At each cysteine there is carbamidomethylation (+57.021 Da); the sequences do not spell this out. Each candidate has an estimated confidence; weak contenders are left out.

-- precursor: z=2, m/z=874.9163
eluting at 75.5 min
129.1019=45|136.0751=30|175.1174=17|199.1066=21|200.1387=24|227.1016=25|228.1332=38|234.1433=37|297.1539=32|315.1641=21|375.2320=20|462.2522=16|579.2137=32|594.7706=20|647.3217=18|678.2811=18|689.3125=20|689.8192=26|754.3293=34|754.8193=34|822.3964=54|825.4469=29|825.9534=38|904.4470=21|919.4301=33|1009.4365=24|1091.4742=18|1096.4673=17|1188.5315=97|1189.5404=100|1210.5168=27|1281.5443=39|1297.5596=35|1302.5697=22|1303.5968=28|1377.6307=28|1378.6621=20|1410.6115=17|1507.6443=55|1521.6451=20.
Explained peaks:
y1	175.12
y3	375.23
y8	1009.44
y9	1096.47
y10	1210.52
y11	1281.54
y12	1410.61
y13	1507.64
y13²⁺	754.33
Possible peptides: {"KIPEANSSWMDDSIR": "99%"}
Mods: none | Molecular formula: C74H117N21O26S | Theoretical neutral mass: 1747.8199 Da | Mass error: -1.1 ppm | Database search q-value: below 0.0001 | Source protein: Acetyltransferase component of pyruvate dehydrogenase complex (MEDL_46351, A0A8S3TJ82) | Taxon: Mytilus edulis | Order not fixed by the main ion series: K1-I2, S8-D12, S13-I14

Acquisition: Taxonomy: Mytilus edulis. The sample: material: digestive gland mitochondria; extract: phosphoprotein enrichment; treatment: hypoxia-reoxygenation (10 min anoxia, 15 min reoxygenation). Peptides were generated by digestion with trypsin. MS/MS acquired on Q Exactive.